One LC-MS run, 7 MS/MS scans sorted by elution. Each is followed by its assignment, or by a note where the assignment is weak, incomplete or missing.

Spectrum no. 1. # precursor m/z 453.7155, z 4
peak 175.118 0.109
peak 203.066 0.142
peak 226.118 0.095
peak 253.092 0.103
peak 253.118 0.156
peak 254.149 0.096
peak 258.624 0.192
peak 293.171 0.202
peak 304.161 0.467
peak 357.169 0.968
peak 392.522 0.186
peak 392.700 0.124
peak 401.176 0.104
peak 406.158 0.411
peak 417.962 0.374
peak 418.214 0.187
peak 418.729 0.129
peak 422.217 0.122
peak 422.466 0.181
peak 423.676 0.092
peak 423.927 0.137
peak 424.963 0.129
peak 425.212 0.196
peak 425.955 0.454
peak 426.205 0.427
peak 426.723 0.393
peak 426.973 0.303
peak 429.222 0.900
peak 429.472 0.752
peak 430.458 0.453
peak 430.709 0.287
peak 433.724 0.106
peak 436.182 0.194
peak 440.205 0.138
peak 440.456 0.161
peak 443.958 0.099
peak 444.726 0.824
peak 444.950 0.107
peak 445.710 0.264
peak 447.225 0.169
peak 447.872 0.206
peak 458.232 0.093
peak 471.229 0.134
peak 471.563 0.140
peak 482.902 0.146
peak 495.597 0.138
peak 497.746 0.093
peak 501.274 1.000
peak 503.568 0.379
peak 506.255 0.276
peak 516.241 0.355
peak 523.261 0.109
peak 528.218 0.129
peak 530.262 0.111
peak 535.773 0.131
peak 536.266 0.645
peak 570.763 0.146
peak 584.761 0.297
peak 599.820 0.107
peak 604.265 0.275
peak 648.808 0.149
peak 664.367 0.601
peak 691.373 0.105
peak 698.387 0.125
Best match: DRESRS[Phospho]PFLKPDER (toss-up); else DRES[Phospho]RSPFLKPDER (toss-up)
Peaks accounted for under the best match: y1+ (175.118) | y4++ (258.624) | y2+ (304.161) | b6-H3PO4++ (357.169) | b3+ (401.176) | b6++ (406.158) | y13++++ (424.963) | y13++++ 13C (425.212) | p-H3PO4++++ (429.222) | p-H3PO4++++ 13C (429.472) | y11+++ (471.229) | y11+++ 13C (471.563) | y8++ (501.274) | b12+++ (503.568) | y4+ (516.241) | b8++ (528.218) | b9-H3PO4++ (535.773) | b9++ (584.761) | b10-H3PO4++ (599.820) | b10++ (648.808) | internal-PFLKPD (698.387)

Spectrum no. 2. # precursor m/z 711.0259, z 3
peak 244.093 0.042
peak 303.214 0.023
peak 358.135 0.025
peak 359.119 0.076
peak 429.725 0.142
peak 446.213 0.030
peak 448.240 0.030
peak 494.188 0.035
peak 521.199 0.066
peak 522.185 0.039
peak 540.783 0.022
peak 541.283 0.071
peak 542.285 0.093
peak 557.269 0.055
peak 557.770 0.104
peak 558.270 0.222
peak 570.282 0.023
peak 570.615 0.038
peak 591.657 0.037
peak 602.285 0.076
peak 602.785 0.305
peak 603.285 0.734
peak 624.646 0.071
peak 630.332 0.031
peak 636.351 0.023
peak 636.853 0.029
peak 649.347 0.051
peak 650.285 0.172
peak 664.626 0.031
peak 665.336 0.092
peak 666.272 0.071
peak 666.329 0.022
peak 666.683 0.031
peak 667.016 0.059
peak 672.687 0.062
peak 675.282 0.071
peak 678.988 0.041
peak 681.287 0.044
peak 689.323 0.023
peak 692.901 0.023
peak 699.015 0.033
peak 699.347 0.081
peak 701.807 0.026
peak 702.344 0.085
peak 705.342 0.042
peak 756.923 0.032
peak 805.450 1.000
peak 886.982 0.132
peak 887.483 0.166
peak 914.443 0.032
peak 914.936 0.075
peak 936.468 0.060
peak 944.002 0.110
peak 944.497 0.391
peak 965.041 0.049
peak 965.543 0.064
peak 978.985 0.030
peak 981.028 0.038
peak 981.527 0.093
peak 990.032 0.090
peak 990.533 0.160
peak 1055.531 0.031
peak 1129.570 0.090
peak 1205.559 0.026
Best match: DQN[Deamidated]YPGAIAIHHPNVAEKR (very likely)
Modified residues: deamidation on N3
Precursor mass error: -2.2 ppm
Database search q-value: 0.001
Peaks accounted for: b2+ (244.093) | y2+ (303.214) | b3+ (359.119) | a4+ (494.188) | b4+ (522.185) | y16+++ (591.657) | y11++ (636.351) | y11++ 13C (636.853) | y18+++ (672.687) | y12++ (692.901) | y14++ (756.923) | y15++ (805.450) | y16++ (886.982) | y16++ 13C (887.483) | b17++ (914.936) | y17++ (944.497) | b18++ (978.985)

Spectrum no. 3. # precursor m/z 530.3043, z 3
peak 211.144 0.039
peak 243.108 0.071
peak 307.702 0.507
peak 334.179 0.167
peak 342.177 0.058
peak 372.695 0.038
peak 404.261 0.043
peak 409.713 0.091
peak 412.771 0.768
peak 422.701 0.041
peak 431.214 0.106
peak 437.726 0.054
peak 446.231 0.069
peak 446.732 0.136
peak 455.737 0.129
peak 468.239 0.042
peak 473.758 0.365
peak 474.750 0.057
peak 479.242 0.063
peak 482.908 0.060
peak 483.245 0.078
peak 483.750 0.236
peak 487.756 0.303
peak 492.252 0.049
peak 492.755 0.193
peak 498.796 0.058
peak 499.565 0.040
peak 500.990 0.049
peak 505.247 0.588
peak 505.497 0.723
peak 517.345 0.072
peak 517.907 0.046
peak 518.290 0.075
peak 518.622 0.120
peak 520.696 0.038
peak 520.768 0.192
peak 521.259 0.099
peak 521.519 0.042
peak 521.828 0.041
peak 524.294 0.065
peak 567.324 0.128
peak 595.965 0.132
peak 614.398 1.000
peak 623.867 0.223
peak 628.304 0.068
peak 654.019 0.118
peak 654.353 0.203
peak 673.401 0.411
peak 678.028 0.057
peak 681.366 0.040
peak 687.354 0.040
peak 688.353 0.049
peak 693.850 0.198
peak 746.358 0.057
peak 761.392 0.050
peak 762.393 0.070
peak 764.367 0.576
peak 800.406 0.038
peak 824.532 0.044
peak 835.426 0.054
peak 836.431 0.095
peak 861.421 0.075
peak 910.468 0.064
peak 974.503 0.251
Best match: NQVLHGDPLPLTRK as its M+1 isotope (near certain)
Modified residues: none
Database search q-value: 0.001
Peaks accounted for: internal-PL (211.144) | b2+ (243.108) | y5++ (307.702) | b3+ (342.177) | y3+ (404.261) | y7++ (412.771) | b8-NH3++ (422.701) | b8++ (431.214) | b9-NH3++ (479.242) | b9++ (487.756) | y9++ (498.796) | y4+ (517.345) | p-NH3+++ (524.294) | y10++ (567.324) | y5+ (614.398) | y11++ (623.867) | y12++ (673.401) | b7-H2O+ (746.358) | b7+ (764.367) | y7+ (824.532) | b8+ (861.421) | b9+ (974.503)

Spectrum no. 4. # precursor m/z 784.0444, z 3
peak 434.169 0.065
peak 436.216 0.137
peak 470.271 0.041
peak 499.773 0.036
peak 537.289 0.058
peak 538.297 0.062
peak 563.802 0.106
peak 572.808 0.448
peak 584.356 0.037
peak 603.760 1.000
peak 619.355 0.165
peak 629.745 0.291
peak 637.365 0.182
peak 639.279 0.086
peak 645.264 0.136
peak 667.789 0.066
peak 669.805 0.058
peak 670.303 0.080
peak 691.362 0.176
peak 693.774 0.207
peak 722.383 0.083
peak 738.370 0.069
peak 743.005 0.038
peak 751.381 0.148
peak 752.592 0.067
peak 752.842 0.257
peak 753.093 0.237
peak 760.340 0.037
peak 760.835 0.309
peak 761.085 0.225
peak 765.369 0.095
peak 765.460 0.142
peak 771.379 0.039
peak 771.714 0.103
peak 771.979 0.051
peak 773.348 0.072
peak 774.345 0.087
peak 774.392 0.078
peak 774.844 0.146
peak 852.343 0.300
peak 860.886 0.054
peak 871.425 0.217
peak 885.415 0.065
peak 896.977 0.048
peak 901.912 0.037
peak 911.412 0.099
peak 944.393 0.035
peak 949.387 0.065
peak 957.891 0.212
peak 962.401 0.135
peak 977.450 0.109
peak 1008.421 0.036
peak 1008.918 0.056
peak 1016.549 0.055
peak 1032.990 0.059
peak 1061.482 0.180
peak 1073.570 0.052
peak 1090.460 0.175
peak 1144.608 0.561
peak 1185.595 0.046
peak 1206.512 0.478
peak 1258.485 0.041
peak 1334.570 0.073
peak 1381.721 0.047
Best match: REPPPPQTLGAPGT[Phospho]PPQADSTR (very likely)
Modified residues: phosphorylation on T14
Precursor mass error: -0.0 ppm
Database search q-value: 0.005
Peaks accounted for: y8++ (436.216) | b9-H2O++ (499.773) | b10++ (537.289) | b11-H2O++ (563.802) | b11++ (572.808) | y11++ (603.760) | y12++ (639.279) | y13++ (667.789) | b14-H3PO4++ (691.362) | p-H3PO4+++ (751.381) | y8+ (871.425) | b9+ (1016.549) | y20++ (1032.990) | b10+ (1073.570) | b11+ (1144.608) | y11+ (1206.512) | y13+ (1334.570) | b14-H3PO4+ (1381.721)

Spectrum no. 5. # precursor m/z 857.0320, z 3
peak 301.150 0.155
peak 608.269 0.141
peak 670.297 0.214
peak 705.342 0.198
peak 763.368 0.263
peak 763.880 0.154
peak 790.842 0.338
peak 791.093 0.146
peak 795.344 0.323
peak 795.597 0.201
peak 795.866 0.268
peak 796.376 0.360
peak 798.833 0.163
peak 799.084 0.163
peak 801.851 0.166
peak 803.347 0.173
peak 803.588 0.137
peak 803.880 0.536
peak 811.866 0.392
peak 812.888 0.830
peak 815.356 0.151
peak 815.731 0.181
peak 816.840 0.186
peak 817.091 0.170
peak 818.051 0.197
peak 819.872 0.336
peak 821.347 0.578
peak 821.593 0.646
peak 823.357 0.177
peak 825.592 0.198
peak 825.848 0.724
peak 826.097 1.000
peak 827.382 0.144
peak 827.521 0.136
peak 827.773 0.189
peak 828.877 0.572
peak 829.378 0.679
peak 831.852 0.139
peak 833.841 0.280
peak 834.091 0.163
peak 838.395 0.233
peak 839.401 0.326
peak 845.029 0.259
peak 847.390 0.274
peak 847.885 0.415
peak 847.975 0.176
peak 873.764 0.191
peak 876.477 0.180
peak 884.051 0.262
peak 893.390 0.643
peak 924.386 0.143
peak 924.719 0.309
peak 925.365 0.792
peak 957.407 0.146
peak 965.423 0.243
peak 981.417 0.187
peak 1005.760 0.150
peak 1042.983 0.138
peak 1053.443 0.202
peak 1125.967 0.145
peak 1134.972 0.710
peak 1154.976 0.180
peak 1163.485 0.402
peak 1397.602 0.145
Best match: QPSGGQMHSGVGSYQQNSMGSYGPQ (likely)
Peaks accounted for: y3+ (301.150) | y6+ (608.269) | b16++ (815.356) | b8+ (823.357) | b19++ (981.417) | b21++ (1053.443) | b22-H2O++ (1125.967) | b22++ (1134.972) | b23-NH3++ (1154.976) | b23++ (1163.485)

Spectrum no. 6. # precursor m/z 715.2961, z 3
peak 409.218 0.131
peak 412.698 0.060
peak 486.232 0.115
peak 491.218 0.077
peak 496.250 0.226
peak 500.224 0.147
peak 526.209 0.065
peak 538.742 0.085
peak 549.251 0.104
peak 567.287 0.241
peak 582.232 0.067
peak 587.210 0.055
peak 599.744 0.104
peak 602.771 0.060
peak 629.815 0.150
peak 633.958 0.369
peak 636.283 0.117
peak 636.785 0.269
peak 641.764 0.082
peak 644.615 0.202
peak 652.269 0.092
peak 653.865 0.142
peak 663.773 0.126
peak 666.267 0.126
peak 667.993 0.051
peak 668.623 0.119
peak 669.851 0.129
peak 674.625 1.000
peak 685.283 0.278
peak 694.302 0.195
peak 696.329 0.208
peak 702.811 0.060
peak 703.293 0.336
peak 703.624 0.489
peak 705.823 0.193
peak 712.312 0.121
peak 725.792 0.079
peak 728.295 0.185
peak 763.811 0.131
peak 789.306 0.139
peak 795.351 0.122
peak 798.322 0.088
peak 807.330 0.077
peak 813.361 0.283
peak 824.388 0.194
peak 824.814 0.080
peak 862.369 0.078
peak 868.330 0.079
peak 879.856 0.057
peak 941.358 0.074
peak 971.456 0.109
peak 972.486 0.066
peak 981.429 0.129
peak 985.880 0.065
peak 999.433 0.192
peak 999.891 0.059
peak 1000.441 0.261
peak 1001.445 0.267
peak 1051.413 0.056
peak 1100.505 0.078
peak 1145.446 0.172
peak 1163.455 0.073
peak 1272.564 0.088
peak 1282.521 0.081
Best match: QYANDNGVDGEWT[Dehydrated]YDDATK (long shot); else QYANDNGVD[Dehydrated]GEWTYDDATK (long shot); else QYANDNGVDGE[Dehydrated]WTYDDATK (long shot)
Peaks accounted for under the best match: y8++ (491.218) | y5+ (549.251) | y11++ (641.764) | y6-H2O+ (694.302) | y6+ (712.312) | y7+ (795.351) | b8+ (862.369) | y8+ (981.429) | b11-H2O+ (1145.446) | b11+ (1163.455) | y11+ (1282.521)

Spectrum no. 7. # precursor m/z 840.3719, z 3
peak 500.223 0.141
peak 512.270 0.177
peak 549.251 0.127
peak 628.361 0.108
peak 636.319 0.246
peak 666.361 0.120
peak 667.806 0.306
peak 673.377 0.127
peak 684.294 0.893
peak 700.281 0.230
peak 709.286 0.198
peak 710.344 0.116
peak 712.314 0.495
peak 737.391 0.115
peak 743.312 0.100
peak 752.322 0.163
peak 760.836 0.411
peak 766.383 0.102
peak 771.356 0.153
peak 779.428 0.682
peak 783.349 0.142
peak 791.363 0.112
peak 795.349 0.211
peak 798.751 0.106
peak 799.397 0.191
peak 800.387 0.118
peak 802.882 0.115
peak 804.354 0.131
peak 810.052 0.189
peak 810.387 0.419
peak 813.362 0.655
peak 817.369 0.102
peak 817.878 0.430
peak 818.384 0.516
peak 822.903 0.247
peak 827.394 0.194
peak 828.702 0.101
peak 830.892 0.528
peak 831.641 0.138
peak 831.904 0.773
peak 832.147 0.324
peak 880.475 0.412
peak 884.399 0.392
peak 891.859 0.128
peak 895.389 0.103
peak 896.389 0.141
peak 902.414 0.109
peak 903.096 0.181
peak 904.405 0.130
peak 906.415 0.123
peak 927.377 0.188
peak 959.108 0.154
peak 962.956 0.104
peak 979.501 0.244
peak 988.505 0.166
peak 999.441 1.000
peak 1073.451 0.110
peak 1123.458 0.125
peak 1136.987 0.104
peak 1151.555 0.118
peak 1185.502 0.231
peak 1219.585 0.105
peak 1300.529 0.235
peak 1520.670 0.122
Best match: VFKQYAN[Ammonia-loss]DNGVDGEWTYDDATK (long shot); else VFKQYANDN[Ammonia-loss]GVDGEWTYDDATK (long shot)
Peaks accounted for under the best match: y8++ (500.223) | y5+ (549.251) | b5+ (666.361) | b12++ (667.806) | y6+ (712.314) | b6+ (737.391) | b14-NH3++ (752.322) | b14++ (760.836) | y7-H2O+ (795.349) | y7+ (813.362) | y16++ (891.859) | b16-H2O++ (895.389) | b16++ (904.405) | y17++ (927.377) | y8+ (999.441) | y20++ (1136.987) | y10+ (1185.502) | b11+ (1219.585) | y11+ (1300.529) | b14+ (1520.670)

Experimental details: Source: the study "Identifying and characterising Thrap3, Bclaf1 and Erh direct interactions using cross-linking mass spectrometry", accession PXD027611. Organism(s): Mus musculus. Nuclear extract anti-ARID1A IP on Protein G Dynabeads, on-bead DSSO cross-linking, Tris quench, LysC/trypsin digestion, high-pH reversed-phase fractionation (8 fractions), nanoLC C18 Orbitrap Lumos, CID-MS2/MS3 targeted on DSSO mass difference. Sample conditions: strain: mouse embryonic stem cells; material: nuclear extract; treatment: DSSO cross-linking; extract: anti-ARID1A immunoprecipitation, high-pH reversed-phase fractionated. The peptides come from proteins digested with trypsin. Instrument used: Orbitrap Fusion Lumos. Fragmentation used: CID.